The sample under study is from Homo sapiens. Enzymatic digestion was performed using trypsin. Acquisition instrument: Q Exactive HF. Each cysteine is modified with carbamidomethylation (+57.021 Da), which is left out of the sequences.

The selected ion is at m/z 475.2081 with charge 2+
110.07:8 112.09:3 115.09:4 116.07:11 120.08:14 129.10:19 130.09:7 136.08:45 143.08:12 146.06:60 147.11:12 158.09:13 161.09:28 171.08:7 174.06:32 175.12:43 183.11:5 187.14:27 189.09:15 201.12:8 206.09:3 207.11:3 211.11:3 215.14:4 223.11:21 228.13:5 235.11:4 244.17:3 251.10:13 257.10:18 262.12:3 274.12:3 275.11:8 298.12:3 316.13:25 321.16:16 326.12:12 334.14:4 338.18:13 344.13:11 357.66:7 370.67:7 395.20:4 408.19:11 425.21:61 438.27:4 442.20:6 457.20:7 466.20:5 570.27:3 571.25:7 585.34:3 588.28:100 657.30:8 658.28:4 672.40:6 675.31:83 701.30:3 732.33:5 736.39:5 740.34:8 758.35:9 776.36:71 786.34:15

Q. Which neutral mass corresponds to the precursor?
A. Evaluating 2 × (m/z − 1.00728) gives 948.402 Da.

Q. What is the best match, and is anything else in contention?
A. [Acetyl]-MTSYSYR, probability 0.99

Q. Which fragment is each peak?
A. y1+ +R = 175.12; y2+ +Y = 338.18; y3+ +S = 425.21; y4+ +Y = 588.28; y5+ +S = 675.31; y6+ +T = 776.36; b1+ +[Acetyl]-M = 174.06; b2+ +T = 275.11; y1-NH3+ = 158.09; y2-NH3+ = 321.16; y3-NH3+ = 408.19; y4-H2O+ = 570.27; y4-NH3+ = 571.25; y5-H2O+ = 657.30; y5-NH3+ = 658.28; y6-H2O+ = 758.35; b2-H2O+ = 257.10; b3-H2O+ = 344.13; a1+ = 146.06; a3+ = 334.14; precursor-H2O++ = 466.20; internal-TS-CO = 161.09; internal-TS-H2O = 171.08; internal-TS = 189.09; internal-SY-CO = 223.11; internal-SY = 251.10; immonium R-NH3 = 112.09; immonium Y = 136.08

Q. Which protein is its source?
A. Keratin, type I cytoskeletal 19 (KRT19, P08727), residues 1 to 7.

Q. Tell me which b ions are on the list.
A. b1 and b2.